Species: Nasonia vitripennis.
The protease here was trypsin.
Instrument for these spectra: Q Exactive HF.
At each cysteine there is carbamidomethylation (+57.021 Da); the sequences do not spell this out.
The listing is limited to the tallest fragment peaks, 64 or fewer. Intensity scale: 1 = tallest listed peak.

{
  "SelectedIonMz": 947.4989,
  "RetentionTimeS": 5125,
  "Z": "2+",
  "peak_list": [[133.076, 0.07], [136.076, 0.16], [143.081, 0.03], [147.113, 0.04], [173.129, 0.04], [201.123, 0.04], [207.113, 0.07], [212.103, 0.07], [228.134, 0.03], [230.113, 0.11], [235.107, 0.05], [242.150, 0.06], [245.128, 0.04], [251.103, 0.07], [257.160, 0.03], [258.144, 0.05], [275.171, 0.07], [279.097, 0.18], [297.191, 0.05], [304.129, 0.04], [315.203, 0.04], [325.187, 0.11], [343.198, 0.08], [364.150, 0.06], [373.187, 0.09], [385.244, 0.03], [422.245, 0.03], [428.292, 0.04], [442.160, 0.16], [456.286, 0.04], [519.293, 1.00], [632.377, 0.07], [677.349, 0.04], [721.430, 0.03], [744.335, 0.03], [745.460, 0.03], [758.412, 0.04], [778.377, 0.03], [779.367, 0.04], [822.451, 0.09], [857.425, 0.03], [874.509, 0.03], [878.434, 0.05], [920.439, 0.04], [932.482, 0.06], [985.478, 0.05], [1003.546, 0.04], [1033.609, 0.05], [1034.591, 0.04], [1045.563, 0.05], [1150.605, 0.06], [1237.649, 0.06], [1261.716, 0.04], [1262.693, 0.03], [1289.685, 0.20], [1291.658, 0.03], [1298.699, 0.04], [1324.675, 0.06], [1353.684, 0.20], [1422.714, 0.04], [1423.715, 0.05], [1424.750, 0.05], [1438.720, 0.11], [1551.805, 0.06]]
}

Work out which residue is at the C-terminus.
It is lysine (K).

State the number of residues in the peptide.
The peptide is 17 residues long.

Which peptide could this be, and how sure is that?
AASLLNSSFEELIPFQK
Confidence: 99%

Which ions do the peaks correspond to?
147.113 y1, 275.171 y2, 519.293 y4, 632.377 y5, 745.460 y6, 874.509 y7, 1003.546 y8, 1150.605 y9, 1237.649 y10, 1324.675 y11, 1438.720 y12, 1551.805 y13, 143.081 b2, 230.113 b3, 343.198 b4, 456.286 b5, 257.160 y2-H2O, 258.144 y2-NH3, 212.103 b3-H2O, 325.187 b4-H2O, 315.203 a4, 173.129 internal SL-CO, 201.123 internal SL, 207.113 internal SF-CO, 228.134 internal LN, 235.107 internal SF, 245.128 internal PF, 364.150 internal SFE, 373.187 internal PFQ, 385.244 internal ASLL
Another precursor seems to contribute: DYYVPSALQLFSTSM[+15.9949]R, charge 2, m/z 947.46; its peaks: 279.097 b2, 442.160 b3, 744.335 y6, 985.478 y8, 1353.684 y12